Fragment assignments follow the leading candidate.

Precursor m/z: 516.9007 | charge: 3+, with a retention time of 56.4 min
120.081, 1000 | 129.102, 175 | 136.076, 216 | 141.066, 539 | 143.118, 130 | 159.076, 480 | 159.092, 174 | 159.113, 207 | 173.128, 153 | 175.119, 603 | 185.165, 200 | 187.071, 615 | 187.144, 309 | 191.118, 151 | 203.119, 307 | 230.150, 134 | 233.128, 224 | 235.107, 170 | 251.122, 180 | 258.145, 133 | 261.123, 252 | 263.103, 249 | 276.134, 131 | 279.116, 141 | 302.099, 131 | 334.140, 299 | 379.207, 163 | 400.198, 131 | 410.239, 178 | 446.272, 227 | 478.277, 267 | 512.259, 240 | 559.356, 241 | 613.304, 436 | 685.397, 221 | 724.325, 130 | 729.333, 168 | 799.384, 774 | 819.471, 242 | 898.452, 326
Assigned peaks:
y(1) +R 175.119
y(4) +HAE 512.259
y(5) +T 613.304
y(6) +W 799.384
y(6)++ 400.198
y(7) +V 898.452
b(2) +AD 187.071
a(2) 159.076
int. DF-CO 235.107
int. FM-CO 251.122
int. DF 263.103
int. FM 279.116
int. DAD 302.099
int. ADF 334.140
immonium F 120.081
immonium W 159.092
Peptide: ADADFMVWTHAER
Confidence in the match: confident
Elemental formula: C68H97N19O21S; Calculated mass: 1547.6827 Da; Precursor error: -1.6 ppm; Matched intensity: 54%; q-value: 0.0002; Protein match: Coproheme decarboxylase (chdC, P9WL45); Protein's organism: Mycobacterium tuberculosis; Observed mass: 1547.680 Da; Residues whose order the peaks leave open: A1-D2, A3-M6, H10-E12

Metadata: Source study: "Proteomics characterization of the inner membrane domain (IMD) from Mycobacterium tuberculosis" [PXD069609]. Taxon: Mycobacterium tuberculosis TBR27. Sample details: material: inner membrane domain fraction; medium: Middlebrook 7H9 with OADC. The protease used was trypsin. Which instrument? Q Exactive.